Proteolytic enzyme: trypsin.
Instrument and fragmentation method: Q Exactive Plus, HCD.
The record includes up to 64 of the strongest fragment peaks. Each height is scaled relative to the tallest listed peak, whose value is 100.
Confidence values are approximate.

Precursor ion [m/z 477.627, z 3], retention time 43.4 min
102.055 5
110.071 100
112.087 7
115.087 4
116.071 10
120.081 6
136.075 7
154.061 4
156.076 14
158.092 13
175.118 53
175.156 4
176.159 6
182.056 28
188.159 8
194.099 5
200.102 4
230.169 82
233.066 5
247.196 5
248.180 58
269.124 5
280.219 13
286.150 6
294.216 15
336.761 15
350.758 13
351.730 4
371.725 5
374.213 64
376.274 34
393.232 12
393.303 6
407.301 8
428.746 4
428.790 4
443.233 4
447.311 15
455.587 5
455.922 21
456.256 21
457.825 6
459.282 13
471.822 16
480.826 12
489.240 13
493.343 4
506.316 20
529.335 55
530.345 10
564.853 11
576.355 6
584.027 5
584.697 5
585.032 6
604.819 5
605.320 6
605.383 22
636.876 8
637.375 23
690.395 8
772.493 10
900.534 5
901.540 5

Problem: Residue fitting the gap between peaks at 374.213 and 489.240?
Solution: The interval measures 115.027 and matches asparagine (N) with deamidation, residue mass 115.027.

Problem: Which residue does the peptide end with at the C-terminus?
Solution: Arginine, written R.

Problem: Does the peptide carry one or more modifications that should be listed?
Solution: Yes, the peptide bears a TMT 6/10/11-plex tag on the N-terminus, a TMT 6/10/11-plex tag on K1 and deamidation on N5.

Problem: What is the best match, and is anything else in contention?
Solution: (tmt)-K(tmt)ILEN(deam)AQR
Probability: 0.99

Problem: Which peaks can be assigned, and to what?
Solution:
* 102.055 = Imm-E
* 112.087 = Imm-R-NH3
* 158.092 = y1-NH3
* 175.118 = y1
* 230.169 = whole tag
* 286.150 = y2-NH3
* 294.216 = b1(2+)
* 350.758 = b2(2+)
* 374.213 = y3
* 407.301 = b3(2+)
* 471.822 = b4(2+)
* 489.240 = y4
* 529.335 = b5(2+)
* 564.853 = b6(2+)

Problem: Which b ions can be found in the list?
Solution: b1, b2, b3, b4, b5 and b6.

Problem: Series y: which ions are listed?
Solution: y1, y3 and y4.